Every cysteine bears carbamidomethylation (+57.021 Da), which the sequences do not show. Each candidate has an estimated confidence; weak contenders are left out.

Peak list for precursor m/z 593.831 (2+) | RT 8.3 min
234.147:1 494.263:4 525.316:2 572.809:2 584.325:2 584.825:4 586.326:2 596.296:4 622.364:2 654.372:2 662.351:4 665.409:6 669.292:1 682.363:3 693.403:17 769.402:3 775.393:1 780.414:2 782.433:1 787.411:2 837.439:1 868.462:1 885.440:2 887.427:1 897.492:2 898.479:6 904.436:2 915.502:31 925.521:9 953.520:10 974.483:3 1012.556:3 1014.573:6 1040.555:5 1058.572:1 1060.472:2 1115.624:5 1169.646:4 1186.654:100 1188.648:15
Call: ATVPRPAPYSK, 99%
Theoretical neutral mass: 1185.6506 Da
Cleavages seen: 8 of 10
Source protein: Rab3 GTPase-activating protein catalytic subunit (Rab3gap1, Q80UJ7)
Protein positions: 943-953
Organism: Mus musculus
Precursor neutral mass: 1185.647 Da
Residues whose order the peaks leave open: P4-R5, P8-Y9
Peak labels: {"y2": 234.147, "y4": 494.263, "b5": 525.316, "precursor-18^2": 584.825, "b6": 622.364, "y6": 662.351, "a7": 665.409, "PRPAPY internal": 682.363, "b7": 693.403, "y8-18": 897.492, "y8-17": 898.479, "y8": 915.502, "a9": 925.521, "b9": 953.520, "a10": 1012.556, "y9": 1014.573, "b10": 1040.555, "y10": 1115.624, "precursor": 1186.654}

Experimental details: Sample source (organism): Mus musculus. The sample: extract: BONCAT-labelled protein enrichment (DBCO beads). The proteins had been digested by trypsin. Acquisition was done on timsTOF Pro.